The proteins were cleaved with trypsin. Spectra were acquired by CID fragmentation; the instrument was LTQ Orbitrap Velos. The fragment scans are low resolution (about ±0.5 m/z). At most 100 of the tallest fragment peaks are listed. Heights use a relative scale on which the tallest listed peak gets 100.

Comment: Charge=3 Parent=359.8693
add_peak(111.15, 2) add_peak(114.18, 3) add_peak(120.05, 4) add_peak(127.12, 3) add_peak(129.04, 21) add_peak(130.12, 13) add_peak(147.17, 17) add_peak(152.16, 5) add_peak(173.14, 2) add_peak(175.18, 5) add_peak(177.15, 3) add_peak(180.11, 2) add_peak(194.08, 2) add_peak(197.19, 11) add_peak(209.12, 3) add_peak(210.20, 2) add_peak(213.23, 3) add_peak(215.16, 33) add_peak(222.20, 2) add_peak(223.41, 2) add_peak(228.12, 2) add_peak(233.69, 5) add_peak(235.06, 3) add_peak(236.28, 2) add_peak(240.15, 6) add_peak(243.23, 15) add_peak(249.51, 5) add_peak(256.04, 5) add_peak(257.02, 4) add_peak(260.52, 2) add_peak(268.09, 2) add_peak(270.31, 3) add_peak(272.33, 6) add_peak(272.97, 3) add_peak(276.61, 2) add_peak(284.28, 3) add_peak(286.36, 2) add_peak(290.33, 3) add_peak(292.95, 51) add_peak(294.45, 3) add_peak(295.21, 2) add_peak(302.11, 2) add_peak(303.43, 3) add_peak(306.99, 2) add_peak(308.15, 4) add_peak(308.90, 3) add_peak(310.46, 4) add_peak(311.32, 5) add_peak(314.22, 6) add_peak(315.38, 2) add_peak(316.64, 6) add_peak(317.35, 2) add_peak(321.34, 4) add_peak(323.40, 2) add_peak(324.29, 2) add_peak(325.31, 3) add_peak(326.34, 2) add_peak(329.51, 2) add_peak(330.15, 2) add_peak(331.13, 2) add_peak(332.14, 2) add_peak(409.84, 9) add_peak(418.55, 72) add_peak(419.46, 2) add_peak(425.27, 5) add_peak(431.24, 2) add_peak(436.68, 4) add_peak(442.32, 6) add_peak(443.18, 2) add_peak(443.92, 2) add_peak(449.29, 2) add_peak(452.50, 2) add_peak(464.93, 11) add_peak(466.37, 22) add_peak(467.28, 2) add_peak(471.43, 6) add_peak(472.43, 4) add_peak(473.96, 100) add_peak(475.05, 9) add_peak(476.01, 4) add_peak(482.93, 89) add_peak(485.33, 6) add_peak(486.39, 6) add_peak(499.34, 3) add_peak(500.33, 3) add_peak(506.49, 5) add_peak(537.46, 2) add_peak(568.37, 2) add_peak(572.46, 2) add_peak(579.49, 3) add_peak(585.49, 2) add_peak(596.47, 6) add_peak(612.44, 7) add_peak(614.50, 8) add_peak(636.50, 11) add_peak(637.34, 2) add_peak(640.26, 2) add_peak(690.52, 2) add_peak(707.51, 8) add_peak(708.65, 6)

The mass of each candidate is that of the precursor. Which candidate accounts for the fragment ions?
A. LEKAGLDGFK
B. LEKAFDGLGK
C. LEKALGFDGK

Which one? A, LEKAGLDGFK. Matching the b and y ions to the spectrum gives 15 for A, 10 for B and 11 for C.

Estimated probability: 99%
Assigned peaks: y9-H2O^2 (473.96), y9^2 (482.93), y8^2 (418.55), a2 (215.16), y4 (466.37), y1 (147.17), b2 (243.23), y6 (636.50), y7 (707.51), b6 (612.44), b4 (442.32), y5 (579.49), b5 (499.34), y6 iso1 (637.34), y4 iso1 (467.28), b4 iso1 (443.18)